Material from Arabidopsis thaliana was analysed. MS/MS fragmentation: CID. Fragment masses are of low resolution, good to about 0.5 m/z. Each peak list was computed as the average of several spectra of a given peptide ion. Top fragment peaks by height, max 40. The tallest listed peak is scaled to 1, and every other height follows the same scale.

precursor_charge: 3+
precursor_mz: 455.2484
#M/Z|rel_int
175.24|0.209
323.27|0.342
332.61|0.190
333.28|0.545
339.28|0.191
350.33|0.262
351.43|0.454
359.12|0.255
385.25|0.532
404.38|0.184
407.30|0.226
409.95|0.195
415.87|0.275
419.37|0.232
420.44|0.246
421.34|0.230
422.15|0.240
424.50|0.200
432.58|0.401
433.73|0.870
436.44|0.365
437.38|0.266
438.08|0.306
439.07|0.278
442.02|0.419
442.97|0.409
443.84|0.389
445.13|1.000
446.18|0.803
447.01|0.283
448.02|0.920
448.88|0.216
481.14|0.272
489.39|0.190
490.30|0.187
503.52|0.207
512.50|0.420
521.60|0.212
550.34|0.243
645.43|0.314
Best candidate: [+304.2054]-NDGGAM[+15.9949]IPIR
Probability correct: 0.99
Backbone bonds with an ion: 7 of 9 | Protein match: S-adenosylmethionine synthase 3 (METK3, Q9SJL8) | Residues: 178-187
Marked peaks:
| m/z | ion |
|---|---|
| 175.24 | y1 |
| 323.27 | y5²⁺ |
| 359.12 | y6²⁺ |
| 385.25 | y3 |
| 415.87 | y8²⁺ |
| 419.37 | b1 |
| 433.73 | b6²⁺ |
| 645.43 | y5 |